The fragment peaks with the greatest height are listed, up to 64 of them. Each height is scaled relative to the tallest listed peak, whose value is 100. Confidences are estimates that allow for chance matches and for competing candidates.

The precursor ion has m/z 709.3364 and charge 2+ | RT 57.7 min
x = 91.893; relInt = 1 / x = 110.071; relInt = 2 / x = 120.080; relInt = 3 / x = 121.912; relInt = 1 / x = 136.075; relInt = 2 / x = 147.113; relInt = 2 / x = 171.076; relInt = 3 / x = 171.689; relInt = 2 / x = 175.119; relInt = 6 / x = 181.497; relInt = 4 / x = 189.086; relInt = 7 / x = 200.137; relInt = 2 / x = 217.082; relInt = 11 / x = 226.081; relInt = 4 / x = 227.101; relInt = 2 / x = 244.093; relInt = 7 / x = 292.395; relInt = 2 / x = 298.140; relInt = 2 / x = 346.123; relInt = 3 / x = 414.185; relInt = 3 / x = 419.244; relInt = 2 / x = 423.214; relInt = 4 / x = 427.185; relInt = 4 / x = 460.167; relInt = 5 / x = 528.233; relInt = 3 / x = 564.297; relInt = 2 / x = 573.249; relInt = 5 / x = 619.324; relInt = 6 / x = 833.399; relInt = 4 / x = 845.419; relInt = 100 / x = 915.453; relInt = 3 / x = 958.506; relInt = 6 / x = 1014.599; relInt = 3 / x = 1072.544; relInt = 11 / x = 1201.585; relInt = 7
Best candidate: SEENLPEAEIMR [confident, 99%]
PTMs: none
Elemental formula: C58H96N16O23S
Calculated mass: 1416.6555 Da
Precursor error: +1.9 ppm
Intensity explained: 82%
Backbone bonds with an ion: 7 of 11
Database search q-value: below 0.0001
From protein: Tyrosine kinase-like (TKL) protein (TGME49_301270, A0A125YK18)
Protein positions: 2660-2671
Protein's organism: Toxoplasma gondii
Measured neutral mass: 1416.658 Da
Annotation: y1 at 175.12 | a2 at 189.09 | b2 at 217.08 | EN-H2O internal at 226.08 | PE internal at 227.10 | EN internal at 244.09 | PEA internal at 298.14 | b3 at 346.12 | y3 at 419.24 | y7²⁺ at 423.21 | PEAE internal at 427.19 | b4 at 460.17 | b5 at 573.25 | y5 at 619.32 | y7 at 845.42 | y8 at 958.51 | y9 at 1072.54 | y10 at 1201.59

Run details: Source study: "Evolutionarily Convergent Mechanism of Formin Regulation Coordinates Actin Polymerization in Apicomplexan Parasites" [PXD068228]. The analysed material came from Toxoplasma gondii ME49. Sample details: strain: ME49; extract: in-gel tryptic digest. Proteins were subjected to digestion with trypsin. The mass spectrometer was Orbitrap Eclipse.